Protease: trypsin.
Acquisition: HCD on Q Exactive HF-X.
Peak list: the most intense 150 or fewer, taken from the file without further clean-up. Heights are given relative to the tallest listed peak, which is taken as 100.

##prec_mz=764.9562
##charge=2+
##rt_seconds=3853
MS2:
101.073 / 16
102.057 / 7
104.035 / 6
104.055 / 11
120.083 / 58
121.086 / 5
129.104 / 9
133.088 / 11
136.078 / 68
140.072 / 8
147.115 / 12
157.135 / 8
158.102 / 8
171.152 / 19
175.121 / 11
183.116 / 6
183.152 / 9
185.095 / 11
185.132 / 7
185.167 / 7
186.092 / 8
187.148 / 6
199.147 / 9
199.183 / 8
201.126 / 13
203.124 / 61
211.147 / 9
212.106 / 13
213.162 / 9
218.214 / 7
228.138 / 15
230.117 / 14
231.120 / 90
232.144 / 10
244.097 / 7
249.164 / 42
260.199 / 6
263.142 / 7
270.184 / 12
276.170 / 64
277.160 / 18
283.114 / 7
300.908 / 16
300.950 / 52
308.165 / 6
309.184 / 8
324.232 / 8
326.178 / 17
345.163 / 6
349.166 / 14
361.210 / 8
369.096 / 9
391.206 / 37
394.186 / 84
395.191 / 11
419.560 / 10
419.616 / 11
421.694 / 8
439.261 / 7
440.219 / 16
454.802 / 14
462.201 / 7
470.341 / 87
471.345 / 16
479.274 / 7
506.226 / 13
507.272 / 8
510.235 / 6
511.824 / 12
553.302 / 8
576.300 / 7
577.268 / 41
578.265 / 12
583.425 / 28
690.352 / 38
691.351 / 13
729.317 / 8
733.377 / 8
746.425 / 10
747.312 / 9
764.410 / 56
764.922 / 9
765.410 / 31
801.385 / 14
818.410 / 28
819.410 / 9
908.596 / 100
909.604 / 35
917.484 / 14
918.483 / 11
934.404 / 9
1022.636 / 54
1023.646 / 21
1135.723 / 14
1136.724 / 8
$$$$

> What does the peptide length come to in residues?
13 residues long.

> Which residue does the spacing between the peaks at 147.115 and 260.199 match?
The residue matching the gap of 113.084 is leucine or isoleucine (L/I), residue mass 113.084.

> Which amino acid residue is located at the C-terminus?
Lysine, symbol K.

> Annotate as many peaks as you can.
y1 = 147.115, y2 = 260.199, y4 = 470.341, y5 = 583.425, y8 = 908.596, y8 2+ = 454.802, y9 = 1022.636, y9 2+ = 511.824, y10 = 1135.723, b2 = 231.120, b3 = 394.186, b4 = 507.272, y1-H2O = 129.104, a2 = 203.124, a4 = 479.274, internal PI-CO = 183.152, internal PI = 211.147, internal NP = 212.106, internal IN = 228.138, internal YI-CO = 249.164, internal VY = 263.142, internal YI = 277.160, internal IPI = 324.232, internal PID = 326.178, internal YIN = 391.206, internal PIDI = 439.261, internal NPID = 440.219, M immonium = 104.055, Y immonium = 136.078, b3 isotope = 395.191, y4 isotope = 471.345, y8 isotope = 909.604, y9 isotope = 1023.646, y10 isotope = 1136.724

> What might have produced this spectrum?
MVYINPIDIPILK
Estimated confidence: very strong

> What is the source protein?
MepB protein (BTBSAS_60089, A0A1D2LGJ7, Brochothrix thermosphacta), residues 1 to 13.

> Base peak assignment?
The peak at m/z 908.596 comes from y8, that is, the last 8 residues (PIDIPILK), charge 1+.

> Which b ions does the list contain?
b2, b3 and b4.

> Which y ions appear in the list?
y1, y2, y4, y5, y8, y9 and y10.